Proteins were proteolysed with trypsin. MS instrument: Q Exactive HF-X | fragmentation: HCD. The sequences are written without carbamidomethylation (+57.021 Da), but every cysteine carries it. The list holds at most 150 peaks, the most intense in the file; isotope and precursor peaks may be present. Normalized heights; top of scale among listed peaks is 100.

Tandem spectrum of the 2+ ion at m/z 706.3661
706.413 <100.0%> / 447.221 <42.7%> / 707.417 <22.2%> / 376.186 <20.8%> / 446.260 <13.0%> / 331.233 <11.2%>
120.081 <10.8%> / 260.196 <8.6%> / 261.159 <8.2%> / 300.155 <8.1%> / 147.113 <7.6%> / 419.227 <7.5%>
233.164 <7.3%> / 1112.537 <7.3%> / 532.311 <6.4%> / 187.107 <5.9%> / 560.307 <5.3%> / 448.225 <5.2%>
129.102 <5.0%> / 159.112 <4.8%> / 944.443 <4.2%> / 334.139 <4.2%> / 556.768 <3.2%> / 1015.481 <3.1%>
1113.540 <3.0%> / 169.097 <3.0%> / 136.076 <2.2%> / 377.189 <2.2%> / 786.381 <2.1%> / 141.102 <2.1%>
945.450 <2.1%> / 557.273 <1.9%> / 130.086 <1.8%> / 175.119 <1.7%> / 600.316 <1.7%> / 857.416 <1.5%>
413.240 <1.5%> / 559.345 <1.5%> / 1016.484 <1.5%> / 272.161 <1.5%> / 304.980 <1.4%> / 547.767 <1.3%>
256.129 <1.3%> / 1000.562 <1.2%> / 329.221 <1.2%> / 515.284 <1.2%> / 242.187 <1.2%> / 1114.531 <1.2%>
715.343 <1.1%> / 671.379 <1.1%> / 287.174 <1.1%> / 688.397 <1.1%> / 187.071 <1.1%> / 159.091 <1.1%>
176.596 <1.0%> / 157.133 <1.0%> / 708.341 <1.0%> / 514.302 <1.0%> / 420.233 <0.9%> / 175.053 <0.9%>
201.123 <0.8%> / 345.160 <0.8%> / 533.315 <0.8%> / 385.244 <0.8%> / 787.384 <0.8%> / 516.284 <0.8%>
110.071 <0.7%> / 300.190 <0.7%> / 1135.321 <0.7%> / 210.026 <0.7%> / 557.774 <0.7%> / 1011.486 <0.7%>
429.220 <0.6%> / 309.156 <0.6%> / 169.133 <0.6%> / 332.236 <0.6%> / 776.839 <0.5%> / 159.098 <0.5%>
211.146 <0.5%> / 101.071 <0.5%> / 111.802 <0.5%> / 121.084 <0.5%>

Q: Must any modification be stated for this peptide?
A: No modification to report.

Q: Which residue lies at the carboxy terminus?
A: Arginine, written R.

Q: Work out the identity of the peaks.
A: y1 +R at 175.119, y4 +VYY at 600.316, y5 +D at 715.343, y6 +A at 786.381, y7 +A at 857.416, y8 +S at 944.443, y9 +A at 1015.481, y10 +P at 1112.537, y10++ at 556.768, b2 +SV at 187.107, b3 +L at 300.190, y10-H2O++ at 547.767, b2-H2O at 169.097, a2 at 159.112, imm(Y) at 136.076, y10++ iso1 at 557.273, y10++ iso2 at 557.774, y6 iso1 at 787.384, y8 iso1 at 945.450, y9 iso1 at 1016.484, y10 iso1 at 1113.540

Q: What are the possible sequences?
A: SVLPASAADVYYR
ID confidence: 0.99
Could also be: none close

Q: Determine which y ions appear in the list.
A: y1, y4, y5, y6, y7, y8, y9 and y10.